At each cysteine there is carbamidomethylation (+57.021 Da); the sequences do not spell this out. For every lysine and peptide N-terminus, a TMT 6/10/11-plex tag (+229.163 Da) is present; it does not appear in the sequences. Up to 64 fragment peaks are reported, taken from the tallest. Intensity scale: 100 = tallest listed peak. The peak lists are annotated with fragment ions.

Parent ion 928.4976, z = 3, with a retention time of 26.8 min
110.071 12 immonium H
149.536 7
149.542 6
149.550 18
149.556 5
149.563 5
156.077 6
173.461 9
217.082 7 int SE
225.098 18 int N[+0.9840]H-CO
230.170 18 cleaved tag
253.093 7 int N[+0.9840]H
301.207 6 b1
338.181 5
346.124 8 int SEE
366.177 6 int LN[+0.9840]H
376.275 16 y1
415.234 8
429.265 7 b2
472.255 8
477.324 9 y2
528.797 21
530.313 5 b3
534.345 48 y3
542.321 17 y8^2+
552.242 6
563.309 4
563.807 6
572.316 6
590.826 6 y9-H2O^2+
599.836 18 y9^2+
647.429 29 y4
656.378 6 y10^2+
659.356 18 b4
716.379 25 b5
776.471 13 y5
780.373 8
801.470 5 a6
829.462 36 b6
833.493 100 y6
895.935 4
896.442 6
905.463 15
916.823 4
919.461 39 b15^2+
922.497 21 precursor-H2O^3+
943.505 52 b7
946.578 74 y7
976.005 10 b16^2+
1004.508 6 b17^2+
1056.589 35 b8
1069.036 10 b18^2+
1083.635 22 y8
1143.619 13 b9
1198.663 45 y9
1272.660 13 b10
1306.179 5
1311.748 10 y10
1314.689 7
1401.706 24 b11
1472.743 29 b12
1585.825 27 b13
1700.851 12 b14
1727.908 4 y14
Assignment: AQTEGINISEEALN[+0.9840]HLGEIGTK (prob. 99%)
Mods: deamidation on N14; Mass error: -1.6 ppm; Explained intensity: 84%; Bond coverage: 21 of 21; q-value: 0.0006; Protein: RuvB-like 1 (RUVBL1, Q9Y265)

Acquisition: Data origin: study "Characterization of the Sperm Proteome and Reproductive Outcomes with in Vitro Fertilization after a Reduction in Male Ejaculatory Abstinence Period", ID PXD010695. Species of origin: Homo sapiens. The peptides result from digestion with trypsin. Acquisition: HCD on Orbitrap Fusion.